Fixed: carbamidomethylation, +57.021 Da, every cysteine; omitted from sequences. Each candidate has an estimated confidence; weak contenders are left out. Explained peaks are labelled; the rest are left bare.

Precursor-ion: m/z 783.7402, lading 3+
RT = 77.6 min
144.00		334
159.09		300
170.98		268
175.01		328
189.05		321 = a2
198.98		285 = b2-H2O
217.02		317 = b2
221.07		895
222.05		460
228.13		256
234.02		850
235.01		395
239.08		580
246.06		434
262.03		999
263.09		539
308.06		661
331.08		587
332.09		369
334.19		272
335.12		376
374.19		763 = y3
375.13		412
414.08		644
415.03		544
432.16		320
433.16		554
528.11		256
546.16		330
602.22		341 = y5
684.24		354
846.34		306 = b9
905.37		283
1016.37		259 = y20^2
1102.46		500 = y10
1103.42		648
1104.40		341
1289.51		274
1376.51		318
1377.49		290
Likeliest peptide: DTTGTGLSLQSSVSGIQDIDARK - very likely
Modified residues: none; Precursor mass error: +7.2 ppm; Cleavages seen: 6 of 22; Source protein: Uncharacterized protein ORF127 (ORF127, F1D1F0); Residues: 194-216; Observed mass: 2348.199 Da; Stretches of unproven order: D1-T2, G4-L9, Q10-V13, S14-D18, I19-D20, A21-K23

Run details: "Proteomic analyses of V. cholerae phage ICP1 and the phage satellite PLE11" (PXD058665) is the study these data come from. Species listed for the study: Vibrio cholerae O1 biovar El Tor str. N16961 and Vibrio phage ICP1_2006_E. Digestion of the proteins employed trypsin. Run on Orbitrap Fusion Lumos, fragmented with HCD. Fragment tolerance: 0.5 m/z.